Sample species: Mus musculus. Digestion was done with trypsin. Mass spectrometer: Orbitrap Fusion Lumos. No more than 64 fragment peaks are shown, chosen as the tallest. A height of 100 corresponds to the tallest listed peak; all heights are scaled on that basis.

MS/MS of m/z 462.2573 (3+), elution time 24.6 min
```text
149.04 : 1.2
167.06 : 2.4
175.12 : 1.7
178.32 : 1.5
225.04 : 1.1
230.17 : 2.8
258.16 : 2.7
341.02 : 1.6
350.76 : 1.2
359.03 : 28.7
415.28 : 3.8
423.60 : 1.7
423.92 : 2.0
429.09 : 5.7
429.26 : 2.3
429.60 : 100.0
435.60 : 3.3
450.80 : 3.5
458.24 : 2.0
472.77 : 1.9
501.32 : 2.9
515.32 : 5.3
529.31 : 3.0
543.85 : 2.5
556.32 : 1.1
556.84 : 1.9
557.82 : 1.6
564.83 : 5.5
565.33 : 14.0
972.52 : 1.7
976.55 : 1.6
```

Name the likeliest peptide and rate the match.
(tmt)-LK(tmt)EAET(ph)R, 99%

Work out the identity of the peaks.
y1 (175.12); b2++ (350.76); b3++ (415.28); b4++ (450.80); b5++ (515.32); y2-H3PO4 (258.16); y4-H3PO4 (458.24); y6-H3PO4++ (472.77); b6-H3PO4++ (556.84); precursor-H3PO4+++ (429.60); intact tag (230.17)